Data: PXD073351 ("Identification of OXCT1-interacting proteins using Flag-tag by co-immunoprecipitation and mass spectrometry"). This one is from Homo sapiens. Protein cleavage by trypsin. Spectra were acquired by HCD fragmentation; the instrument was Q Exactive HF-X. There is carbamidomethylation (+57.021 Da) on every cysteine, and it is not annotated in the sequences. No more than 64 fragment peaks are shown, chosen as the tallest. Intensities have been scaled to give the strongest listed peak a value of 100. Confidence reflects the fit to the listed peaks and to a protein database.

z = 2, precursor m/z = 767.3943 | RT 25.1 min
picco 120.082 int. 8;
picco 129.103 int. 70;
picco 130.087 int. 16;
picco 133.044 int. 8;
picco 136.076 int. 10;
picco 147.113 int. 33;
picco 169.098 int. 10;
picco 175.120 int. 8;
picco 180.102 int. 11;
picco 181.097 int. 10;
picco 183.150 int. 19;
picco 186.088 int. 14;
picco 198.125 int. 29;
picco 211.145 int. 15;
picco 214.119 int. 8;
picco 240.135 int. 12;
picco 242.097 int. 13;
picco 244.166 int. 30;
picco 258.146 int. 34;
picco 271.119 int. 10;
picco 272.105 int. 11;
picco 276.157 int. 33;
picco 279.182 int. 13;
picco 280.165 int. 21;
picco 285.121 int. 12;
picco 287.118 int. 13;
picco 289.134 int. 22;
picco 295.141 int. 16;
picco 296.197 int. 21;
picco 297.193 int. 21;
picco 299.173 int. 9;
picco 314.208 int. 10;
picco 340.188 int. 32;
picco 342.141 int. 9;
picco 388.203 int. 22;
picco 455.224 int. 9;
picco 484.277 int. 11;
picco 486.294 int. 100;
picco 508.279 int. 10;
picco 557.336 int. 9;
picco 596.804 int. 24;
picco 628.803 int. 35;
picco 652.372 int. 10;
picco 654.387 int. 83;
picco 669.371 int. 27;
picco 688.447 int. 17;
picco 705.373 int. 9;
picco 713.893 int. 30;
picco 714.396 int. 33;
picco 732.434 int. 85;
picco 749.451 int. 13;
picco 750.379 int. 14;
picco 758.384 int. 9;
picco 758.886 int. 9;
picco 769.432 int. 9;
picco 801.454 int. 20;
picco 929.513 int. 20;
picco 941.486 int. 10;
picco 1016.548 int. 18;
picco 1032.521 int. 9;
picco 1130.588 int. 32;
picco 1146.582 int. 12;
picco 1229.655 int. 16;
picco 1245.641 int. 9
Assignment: no peptide assigned
Measured neutral mass: 1532.774 Da